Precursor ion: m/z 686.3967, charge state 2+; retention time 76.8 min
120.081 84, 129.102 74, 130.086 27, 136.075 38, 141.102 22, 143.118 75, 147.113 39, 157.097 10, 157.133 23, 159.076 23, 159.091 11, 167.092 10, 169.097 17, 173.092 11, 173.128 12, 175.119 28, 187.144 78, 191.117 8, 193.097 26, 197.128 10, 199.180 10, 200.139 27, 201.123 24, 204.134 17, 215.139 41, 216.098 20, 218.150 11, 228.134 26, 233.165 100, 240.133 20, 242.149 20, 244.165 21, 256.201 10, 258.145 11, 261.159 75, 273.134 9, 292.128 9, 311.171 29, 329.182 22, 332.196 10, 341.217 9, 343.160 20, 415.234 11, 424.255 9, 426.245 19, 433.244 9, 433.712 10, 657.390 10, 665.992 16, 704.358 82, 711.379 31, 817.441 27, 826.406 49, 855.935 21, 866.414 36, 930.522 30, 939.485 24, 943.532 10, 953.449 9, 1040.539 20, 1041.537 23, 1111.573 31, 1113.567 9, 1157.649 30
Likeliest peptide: TIGGILLPSSAQSK
Confidence: 98%
Formula: C60H106N16O20 | Precursor error: +1.4 ppm | Order not shown by the fragments: T1-I2, P8-S10, A11-S13
Peak annotations: 129.102 [y(1)-H2O], 130.086 [y(1)-NH3], 147.113 [y(1)], 187.144 [a(2)], 197.128 [b(2)-H2O], 215.139 [b(2)], 228.134 [int(IGG)], 244.165 [a(3)], 311.171 [b(4)-H2O], 329.182 [b(4)], 341.217 [int(IGGI)], 343.160 [int(PSSA)], 415.234 [y(4)-H2O], 424.255 [b(5)-H2O], 433.244 [y(4)], 704.358 [y(7)], 817.441 [y(8)], 930.522 [y(9)], 1157.649 [y(12)]

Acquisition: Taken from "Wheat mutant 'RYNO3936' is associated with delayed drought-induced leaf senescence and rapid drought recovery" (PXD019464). organism=Triticum aestivum. Sample details: material: leaf. Protease used: trypsin. Source instrument: Orbitrap Fusion.